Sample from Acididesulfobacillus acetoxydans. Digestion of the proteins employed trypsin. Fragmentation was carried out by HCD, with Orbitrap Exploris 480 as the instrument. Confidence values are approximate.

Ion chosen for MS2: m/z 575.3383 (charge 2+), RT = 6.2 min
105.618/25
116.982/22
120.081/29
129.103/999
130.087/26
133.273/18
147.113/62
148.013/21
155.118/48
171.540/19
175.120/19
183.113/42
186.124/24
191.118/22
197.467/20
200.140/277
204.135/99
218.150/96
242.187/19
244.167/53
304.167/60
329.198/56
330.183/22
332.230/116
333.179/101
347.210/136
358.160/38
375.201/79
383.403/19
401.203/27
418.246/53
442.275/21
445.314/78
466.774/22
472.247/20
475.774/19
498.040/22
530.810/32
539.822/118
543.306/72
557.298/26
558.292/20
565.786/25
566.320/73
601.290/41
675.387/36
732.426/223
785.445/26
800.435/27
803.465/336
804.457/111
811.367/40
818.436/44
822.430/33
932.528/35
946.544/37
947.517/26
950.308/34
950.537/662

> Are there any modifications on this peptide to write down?
None to report.

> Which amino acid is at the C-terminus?
Residue: lysine (K).

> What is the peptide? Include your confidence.
* AKFAGTEIKGK (prob. 0.99)

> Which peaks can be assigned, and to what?
120.081 [F immonium], 129.103 [y(1)-H2O+], 130.087 [y(1)-NH3+], 147.113 [y(1)+], 183.113 [b(2)-NH3+], 186.124 [y(2)-H2O+], 200.140 [b(2)+], 204.135 [y(2)+], 242.187 [int IK], 329.198 [b(3)-H2O+], 330.183 [b(3)-NH3+], 332.230 [y(3)+], 347.210 [b(3)+], 401.203 [int GTEI], 418.246 [b(4)+], 445.314 [y(4)+], 475.774 [y(9)++], 530.810 [y(10)-H2O++], 539.822 [y(10)++], 732.426 [y(7)+], 785.445 [y(8)-H2O+], 800.435 [b(8)-H2O+], 803.465 [y(8)+], 818.436 [b(8)+], 932.528 [y(9)-H2O+], 946.544 [b(9)+], 950.537 [y(9)+]

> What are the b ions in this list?
b2, b3, b4, b8 and b9.

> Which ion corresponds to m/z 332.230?
The ion observed at m/z 332.230 is y(3)+. It represents the last 3 residues (KGK), charge 1+.

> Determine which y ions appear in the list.
y1, y2, y3, y4, y7, y8, y9 and y10.

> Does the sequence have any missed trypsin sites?
2 (after K2 and K9).